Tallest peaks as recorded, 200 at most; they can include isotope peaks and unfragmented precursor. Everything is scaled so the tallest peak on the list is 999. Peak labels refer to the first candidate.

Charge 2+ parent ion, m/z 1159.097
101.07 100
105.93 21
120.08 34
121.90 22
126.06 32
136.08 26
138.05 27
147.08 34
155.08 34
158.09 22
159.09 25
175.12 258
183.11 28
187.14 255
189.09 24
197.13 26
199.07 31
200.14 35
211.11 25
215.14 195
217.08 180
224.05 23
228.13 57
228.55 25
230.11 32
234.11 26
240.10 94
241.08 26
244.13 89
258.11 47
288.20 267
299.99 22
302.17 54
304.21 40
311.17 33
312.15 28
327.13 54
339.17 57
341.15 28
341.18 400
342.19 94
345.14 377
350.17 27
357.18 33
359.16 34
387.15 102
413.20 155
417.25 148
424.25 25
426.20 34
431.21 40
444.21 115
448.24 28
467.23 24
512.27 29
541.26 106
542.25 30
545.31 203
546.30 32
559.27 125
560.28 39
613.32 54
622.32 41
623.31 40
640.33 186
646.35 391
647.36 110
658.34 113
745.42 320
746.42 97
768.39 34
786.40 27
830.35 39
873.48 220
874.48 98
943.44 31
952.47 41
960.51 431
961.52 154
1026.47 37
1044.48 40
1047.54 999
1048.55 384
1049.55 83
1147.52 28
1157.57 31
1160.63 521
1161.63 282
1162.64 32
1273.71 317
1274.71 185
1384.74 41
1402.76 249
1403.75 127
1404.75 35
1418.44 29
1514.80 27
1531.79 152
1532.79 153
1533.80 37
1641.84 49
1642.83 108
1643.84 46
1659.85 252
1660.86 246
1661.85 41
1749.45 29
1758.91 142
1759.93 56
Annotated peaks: 175.12: y1 +R | 288.20: y2 +L | 417.25: y3 +E | 545.31: y4 +Q | 646.35: y5 +T | 745.42: y6 +V | 873.48: y7 +Q | 960.51: y8 +S | 1047.54: y9 +S | 1273.71: y11 +LL | 1402.76: y12 +E | 1531.79: y13 +E | 1659.85: y14 +Q | 1758.91: y15 +V | 215.14: b2 +TL | 302.17: b3 +S | 431.21: b4 +E | 559.27: b5 +Q | 658.34: b6 +V | 786.40: b7 +Q | 1044.48: b9 +EE | 158.09: y1-NH3 | 1384.74: y12-H2O | 1641.84: y14-H2O | 1642.83: y14-NH3 | 197.13: b2-H2O | 413.20: b4-H2O | 541.26: b5-H2O | 542.25: b5-NH3 | 640.33: b6-H2O | 768.39: b7-H2O | 1026.47: b9-H2O | 187.14: a2 | 189.09: internal-SE-CO | 199.07: internal-SE-H2O | 200.14: internal-QV-CO | 217.08: internal-SE | 228.13: internal-QV | 230.11: internal-TQ | 240.10: internal-EQ-H2O | 258.11: internal-EQ | 327.13: internal-SEQ-H2O | 339.17: internal-EQV-H2O | 341.15: internal-TQE-H2O | 345.14: internal-SEQ | 357.18: internal-EQV | 359.16: internal-TQE | 387.15: internal-QEE | 444.21: internal-SEQV | 101.07: immonium Q | 546.30: y4 isotope | 560.28: b5 isotope | 647.36: y5 isotope | 746.42: y6 isotope | 874.48: y7 isotope | 961.52: y8 isotope | 1048.55: y9 isotope | 1049.55: y9 2nd isotope | 1274.71: y11 isotope | 1403.75: y12 isotope | 1404.75: y12 2nd isotope | 1532.79: y13 isotope | 1533.80: y13 2nd isotope | 1643.84: y14-NH3 isotope | 1660.86: y14 isotope | 1661.85: y14 2nd isotope | 1759.93: y15 isotope
Rank 1: TLSEQVQEELLSSQVTQELR
Confidence in the match: 0.99
Modified residues: none
Intensity explained: 79%
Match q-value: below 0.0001
Protein match: Apolipoprotein E (APOE, P02649)
Residues the ladder does not order: T1-L2

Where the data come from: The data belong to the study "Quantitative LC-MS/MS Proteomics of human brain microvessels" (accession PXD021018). The sample analysed here came from Homo sapiens. Sample details: material: brain microvessels; extract: tryptic peptides (FASP). The enzyme used for digestion was trypsin. Acquired on Q Exactive HF with HCD.